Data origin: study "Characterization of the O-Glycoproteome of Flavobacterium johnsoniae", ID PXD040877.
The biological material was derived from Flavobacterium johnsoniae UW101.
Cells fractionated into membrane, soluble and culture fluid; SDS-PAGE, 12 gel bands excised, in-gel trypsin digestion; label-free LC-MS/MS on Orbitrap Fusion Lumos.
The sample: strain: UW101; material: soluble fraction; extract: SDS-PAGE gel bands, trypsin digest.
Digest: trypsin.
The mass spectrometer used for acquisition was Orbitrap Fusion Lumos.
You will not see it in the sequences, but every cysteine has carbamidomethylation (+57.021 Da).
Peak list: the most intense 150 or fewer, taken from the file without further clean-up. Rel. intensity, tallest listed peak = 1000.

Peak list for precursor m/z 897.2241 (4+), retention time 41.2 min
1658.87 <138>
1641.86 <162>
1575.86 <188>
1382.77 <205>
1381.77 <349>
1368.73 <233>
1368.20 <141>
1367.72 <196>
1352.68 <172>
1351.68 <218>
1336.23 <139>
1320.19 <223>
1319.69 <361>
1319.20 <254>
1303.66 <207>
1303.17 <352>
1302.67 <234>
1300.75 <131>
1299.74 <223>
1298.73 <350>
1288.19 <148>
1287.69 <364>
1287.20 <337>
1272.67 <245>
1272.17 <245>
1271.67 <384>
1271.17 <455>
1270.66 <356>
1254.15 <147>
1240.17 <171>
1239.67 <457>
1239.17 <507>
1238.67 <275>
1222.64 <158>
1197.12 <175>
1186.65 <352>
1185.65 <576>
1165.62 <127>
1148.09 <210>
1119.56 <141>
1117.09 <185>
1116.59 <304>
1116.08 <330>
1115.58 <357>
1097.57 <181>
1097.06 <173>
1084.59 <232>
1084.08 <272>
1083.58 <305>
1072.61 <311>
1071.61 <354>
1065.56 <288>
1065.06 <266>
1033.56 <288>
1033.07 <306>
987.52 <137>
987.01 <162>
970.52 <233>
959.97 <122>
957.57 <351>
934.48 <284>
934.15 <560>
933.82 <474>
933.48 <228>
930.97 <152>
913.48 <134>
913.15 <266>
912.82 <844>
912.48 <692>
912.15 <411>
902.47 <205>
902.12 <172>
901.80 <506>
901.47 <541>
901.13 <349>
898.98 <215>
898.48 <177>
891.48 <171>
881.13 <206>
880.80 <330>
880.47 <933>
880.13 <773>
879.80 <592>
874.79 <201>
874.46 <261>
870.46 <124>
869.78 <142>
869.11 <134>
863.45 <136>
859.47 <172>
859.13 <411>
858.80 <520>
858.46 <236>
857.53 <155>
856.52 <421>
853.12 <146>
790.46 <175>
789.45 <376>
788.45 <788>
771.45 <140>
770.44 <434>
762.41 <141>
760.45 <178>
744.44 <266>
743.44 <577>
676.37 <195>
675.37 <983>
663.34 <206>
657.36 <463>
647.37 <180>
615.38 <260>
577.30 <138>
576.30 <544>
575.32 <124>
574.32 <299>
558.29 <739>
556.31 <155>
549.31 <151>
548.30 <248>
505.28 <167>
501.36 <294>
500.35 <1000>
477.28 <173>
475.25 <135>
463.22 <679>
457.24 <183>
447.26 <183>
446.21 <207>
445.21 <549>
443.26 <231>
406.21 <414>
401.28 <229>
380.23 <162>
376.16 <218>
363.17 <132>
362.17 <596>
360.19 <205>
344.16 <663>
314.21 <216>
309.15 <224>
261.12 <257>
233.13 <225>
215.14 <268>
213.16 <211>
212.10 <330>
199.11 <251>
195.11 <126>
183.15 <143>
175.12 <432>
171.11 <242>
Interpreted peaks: 175.12 y(1), 401.28 y(3), 500.35 y(4), 615.38 y(5), 743.44 y(6), 856.52 y(7), 957.57 y(8), 1071.61 y(9), 1185.65 y(10), 1298.73 y(11), 1097.06 y(19)^2, 1197.12 y(21)^2, 1254.15 y(22)^2, 1302.67 y(23)^2, 901.13 y(24)^3, 933.48 y(25)^3, 199.11 b(2), 362.17 b(3), 463.22 b(4), 576.30 b(5), 675.37 b(6), 788.45 b(7), 1381.77 y(12)-64, 1575.86 y(14)-64, 1065.06 y(19)-64^2, 1270.66 y(23)-64^2, 344.16 b(3)-18, 445.21 b(4)-18, 558.29 b(5)-18, 657.36 b(6)-18, 770.44 b(7)-18, 171.11 a(2), 548.30 a(5), 647.37 a(6), 760.45 a(7), 195.11 PP internal, 212.10 PN internal, 213.16 IV internal, 215.14 TI internal, 233.13 PY-28 internal, 261.12 PY internal, 309.15 PPN internal, 314.21 TIV internal, 406.21 PPPN internal, 475.25 PYTI internal, 505.28 PPPNV internal, 574.32 PYTIV internal, 363.17 b(3) isotope, 446.21 b(4)-18 isotope, 501.36 y(4) isotope, 549.31 a(5) isotope, 575.32 PYTIV internal isotope, 577.30 b(5) isotope, 676.37 b(6) isotope, 744.44 y(6) isotope, 771.45 b(7)-18 isotope, 789.45 b(7) isotope, 790.46 b(7) 2nd isotope, 857.53 y(7) isotope, 901.47 y(24)^3 isotope, 901.80 y(24)^3 2nd isotope, 902.12 y(24)^3 3rd isotope, 933.82 y(25)^3 isotope, 934.15 y(25)^3 2nd isotope, 934.48 y(25)^3 3rd isotope, 1065.56 y(19)-64^2 isotope, 1072.61 y(9) isotope, 1097.57 y(19)^2 isotope, 1186.65 y(10) isotope, 1271.17 y(23)-64^2 isotope, 1271.67 y(23)-64^2 2nd isotope, 1272.17 y(23)-64^2 3rd isotope, 1299.74 y(11) isotope, 1300.75 y(11) 2nd isotope, 1303.17 y(23)^2 isotope, 1303.66 y(23)^2 2nd isotope, 1382.77 y(12)-64 isotope
Best hit: TPYTIVIPPPNVTGVLHM[Oxidation]GHM[Oxidation]LNNTIQDVLIR
ID confidence: 99%
Modified residues: oxidation on M18 and oxidation on M21; Molecular formula: C160H261N43O46S2; Monoisotopic mass: 3584.8847 Da; Stretches of unproven order: T1-P2, V12-T13, G14-M21